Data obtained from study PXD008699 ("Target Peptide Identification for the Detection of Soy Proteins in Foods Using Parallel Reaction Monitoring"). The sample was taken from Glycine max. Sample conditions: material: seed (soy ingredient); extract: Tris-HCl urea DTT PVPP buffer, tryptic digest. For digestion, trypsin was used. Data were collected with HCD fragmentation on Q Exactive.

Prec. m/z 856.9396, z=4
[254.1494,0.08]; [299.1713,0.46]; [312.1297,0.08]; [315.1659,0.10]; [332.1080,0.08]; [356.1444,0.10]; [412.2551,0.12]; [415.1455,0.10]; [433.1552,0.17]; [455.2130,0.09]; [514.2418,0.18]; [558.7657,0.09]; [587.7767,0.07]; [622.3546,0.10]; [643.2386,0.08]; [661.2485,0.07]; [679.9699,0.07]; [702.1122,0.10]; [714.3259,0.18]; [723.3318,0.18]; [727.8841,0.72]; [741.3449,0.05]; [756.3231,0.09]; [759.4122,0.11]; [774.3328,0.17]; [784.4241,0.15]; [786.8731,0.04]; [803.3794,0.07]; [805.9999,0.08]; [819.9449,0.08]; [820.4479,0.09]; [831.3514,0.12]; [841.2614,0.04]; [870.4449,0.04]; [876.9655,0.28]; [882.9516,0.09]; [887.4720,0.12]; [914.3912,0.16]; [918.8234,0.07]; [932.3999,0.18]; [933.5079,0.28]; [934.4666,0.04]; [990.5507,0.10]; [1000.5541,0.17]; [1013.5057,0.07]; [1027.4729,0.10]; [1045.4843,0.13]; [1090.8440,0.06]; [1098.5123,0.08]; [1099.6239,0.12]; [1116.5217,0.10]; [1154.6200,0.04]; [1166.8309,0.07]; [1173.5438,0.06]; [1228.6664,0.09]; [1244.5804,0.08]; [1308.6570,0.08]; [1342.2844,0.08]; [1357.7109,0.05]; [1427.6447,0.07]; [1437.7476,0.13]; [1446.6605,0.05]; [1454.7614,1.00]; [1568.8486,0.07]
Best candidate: TN(deam)DTPMIGTLAGANSLLNALPEEVIQHTFNLK with an M+1 precursor
How sure: strong
Theoretical neutral mass: 3422.7392 Da; Matched intensity: 75%; Backbone bonds with an ion: 22 of 31; Protein: Glycinin G1 (GY1, P04776); Residues: 436-467; Protein's organism: Glycine max; Neutral mass: 3423.729 Da (M+1 peak); Residues the ladder does not order: T1-D3, P5-M6, N14-L16, T28-K32
Explained peaks:
622.35  y5
759.41  y6
887.47  y7
1000.55  y8
1099.62  y9
1228.67  y10
1357.71  y11
1454.76  y12
727.88  y12^2
784.42  y13^2
819.94  y14^2
876.97  y15^2
933.51  y16^2
1154.62  y21^2
332.11  b3
433.16  b4
661.25  b6
774.33  b7
831.35  b8
932.40  b9
1045.48  b10
1116.52  b11
1173.54  b12
1244.58  b13
870.44  y7-17
415.15  b4-18
643.24  b6-18
756.32  b7-18
914.39  b9-18
1027.47  b10-18
1098.51  b11-18
1427.64  b15-18
299.17  LNA internal
315.17  NSL internal
356.14  PEE internal
412.26  LLNA internal
455.21  PEEV internal
514.24  QHTF internal
820.45  y14^2 isotope